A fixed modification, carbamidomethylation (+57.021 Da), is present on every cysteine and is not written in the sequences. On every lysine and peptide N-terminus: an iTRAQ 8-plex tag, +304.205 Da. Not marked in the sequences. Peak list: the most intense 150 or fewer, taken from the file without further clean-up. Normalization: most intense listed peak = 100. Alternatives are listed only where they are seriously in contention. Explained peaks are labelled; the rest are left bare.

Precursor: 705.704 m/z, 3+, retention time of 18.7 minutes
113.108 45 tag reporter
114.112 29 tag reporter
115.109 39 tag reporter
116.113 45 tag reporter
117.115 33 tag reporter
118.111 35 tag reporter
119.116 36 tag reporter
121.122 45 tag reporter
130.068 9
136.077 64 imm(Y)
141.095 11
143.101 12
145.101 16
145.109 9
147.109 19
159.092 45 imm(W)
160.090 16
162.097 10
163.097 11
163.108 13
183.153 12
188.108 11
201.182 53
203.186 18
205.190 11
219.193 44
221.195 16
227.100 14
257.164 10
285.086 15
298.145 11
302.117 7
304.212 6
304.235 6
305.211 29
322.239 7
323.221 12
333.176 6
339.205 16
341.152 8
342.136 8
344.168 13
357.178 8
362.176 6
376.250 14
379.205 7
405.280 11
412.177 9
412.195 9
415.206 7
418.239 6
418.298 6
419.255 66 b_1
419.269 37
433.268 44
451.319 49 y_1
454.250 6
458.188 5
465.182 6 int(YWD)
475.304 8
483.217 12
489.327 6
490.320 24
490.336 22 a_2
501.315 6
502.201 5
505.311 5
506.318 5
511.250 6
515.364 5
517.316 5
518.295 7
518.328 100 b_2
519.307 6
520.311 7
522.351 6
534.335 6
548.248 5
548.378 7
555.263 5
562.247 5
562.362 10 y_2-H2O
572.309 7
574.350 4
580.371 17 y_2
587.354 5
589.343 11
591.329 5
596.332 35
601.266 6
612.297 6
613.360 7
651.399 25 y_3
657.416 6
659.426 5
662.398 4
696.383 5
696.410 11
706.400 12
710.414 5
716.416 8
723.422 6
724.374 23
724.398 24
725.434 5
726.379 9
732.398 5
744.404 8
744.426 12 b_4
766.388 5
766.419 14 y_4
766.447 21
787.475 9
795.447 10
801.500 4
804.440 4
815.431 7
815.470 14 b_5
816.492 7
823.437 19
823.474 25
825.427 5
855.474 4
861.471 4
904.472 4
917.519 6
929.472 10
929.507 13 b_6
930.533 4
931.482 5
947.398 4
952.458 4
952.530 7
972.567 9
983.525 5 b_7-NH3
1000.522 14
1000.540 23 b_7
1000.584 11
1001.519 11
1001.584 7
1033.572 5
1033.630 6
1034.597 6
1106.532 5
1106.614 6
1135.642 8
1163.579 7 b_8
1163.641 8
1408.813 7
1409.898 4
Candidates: {"NVPEANAYWDAEK": "99%"}
Mods: only the fixed ones; Calculated mass: 2114.0894 Da; Backbone bonds with an ion: 11 of 12; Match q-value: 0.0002; Protein: Acetyltransferase component of pyruvate dehydrogenase complex (Ahy_B09g098673, A0A444XRV9); Residues: 473-485; Species: Arachis hypogaea; Observed mass: 2114.090 Da; Order taken from the database: P3-E4

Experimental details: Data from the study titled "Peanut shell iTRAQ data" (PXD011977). Derived from Arachis hypogaea. Conditions of this sample: run type: fraction series; material: shell; extract: high-pH reversed-phase peptide fraction; itraq channels: mixed treatment conditions. Digestion: trypsin. The instrument in this experiment was TripleTOF 5600.